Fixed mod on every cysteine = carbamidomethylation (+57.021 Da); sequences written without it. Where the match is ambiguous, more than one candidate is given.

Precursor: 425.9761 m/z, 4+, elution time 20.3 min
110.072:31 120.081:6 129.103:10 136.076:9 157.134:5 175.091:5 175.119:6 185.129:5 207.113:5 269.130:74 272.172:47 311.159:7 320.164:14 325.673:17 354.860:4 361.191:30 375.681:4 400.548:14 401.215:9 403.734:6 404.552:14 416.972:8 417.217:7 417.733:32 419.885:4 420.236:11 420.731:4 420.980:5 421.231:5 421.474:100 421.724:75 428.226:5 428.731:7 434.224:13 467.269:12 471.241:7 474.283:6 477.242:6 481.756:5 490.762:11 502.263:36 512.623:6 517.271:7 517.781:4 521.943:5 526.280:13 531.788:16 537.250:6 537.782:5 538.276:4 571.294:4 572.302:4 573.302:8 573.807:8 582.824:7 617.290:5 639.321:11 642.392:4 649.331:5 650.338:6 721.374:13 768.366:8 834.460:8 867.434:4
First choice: HRQDLAIVEHTEPR, probability 0.99
Modified residues: none
Theoretical neutral mass: 1699.8754 Da
Precursor error: -0.1 ppm
Matched intensity: 79%
Backbone bonds with an ion: 11 of 13
Measured neutral mass: 1699.875 Da
Order taken from the database: R2-D4
Peak assignments:
110.07 → Imm-H
157.13 → int(LA-CO)
175.12 → y1
185.13 → int(LA)
269.13 → b4^2
272.17 → y2
311.16 → y5-H2O^2
320.16 → y5^2
325.67 → b5^2
354.86 → b9^3
361.19 → b6^2
375.68 → y6-H2O^2
400.55 → b10^3
401.22 → y3
417.73 → b7^2
421.47 → prec-H2O^4
421.72 → prec-NH3^4
434.22 → y7^2
467.27 → b8^2
477.24 → b12^3
481.76 → y8-H2O^2
490.76 → y8^2
502.26 → y4
517.27 → y9-H2O^2
521.94 → y13^3
526.28 → y9^2
531.79 → b9^2
537.25 → b4
582.82 → y10^2
639.32 → y5
650.34 → b5
721.37 → b6
768.37 → y6
834.46 → b7
867.43 → y7

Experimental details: Sample conditions: run type: standard. The data were collected using HCD fragmentation. Material: synthetic peptides.